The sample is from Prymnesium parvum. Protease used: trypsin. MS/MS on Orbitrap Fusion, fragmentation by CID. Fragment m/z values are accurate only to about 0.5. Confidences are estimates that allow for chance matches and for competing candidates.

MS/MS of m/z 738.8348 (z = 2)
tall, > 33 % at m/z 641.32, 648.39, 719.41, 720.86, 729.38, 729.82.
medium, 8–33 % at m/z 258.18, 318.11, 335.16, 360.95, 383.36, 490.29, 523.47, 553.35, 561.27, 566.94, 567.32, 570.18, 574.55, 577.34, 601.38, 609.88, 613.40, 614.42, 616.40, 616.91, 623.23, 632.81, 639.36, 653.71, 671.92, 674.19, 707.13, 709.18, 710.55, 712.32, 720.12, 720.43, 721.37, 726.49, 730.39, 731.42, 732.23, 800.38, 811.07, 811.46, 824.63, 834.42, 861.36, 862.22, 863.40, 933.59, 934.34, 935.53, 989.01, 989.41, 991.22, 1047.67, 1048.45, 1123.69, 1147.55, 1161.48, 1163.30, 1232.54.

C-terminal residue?
That is arginine (R).

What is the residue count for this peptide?
It has 14 residues.

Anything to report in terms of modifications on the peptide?
None.

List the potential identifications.
EWGGNDVASAESVR, very strong

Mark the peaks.
490.29 [y4]; 561.27 [y5]; 641.32 [b6-H2O]; 648.39 [y6]; 719.41 [y7]; 729.38 [precursor-H2O++]; 800.38 [y8-H2O]; 933.59 [y9]; 1047.67 [y10]; 1161.48 [y12]

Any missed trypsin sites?
None were missed.

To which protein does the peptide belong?
Queuosine salvage protein (AB1Y20_018399, A0AB34JPU9), residues 196 to 209.

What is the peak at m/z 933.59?
That peak, m/z 933.59, is y9: the last 9 residues (DVASAESVR), charge 1+.

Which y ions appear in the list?
y4, y5, y6, y7, y9, y10 and y12.